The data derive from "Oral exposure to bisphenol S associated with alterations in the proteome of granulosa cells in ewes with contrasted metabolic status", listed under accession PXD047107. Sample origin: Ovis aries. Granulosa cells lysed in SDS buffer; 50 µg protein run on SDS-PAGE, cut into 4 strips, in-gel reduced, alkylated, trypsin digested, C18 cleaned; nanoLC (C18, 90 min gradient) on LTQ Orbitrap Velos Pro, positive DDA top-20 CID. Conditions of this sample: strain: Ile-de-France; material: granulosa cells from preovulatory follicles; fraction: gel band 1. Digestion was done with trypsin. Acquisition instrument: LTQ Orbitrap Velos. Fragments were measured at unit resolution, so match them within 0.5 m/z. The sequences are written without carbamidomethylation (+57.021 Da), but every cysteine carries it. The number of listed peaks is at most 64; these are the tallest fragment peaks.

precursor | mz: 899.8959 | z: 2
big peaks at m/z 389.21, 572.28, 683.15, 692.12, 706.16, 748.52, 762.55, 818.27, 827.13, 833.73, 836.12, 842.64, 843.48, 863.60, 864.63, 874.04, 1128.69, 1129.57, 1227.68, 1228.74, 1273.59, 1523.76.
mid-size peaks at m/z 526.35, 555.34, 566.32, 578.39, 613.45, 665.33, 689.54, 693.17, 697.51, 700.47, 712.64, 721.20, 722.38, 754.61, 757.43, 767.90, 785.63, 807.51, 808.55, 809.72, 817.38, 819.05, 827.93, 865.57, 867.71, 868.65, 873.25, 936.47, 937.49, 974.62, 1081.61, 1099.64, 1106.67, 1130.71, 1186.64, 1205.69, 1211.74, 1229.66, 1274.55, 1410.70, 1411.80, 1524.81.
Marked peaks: -
Shortlist: unassigned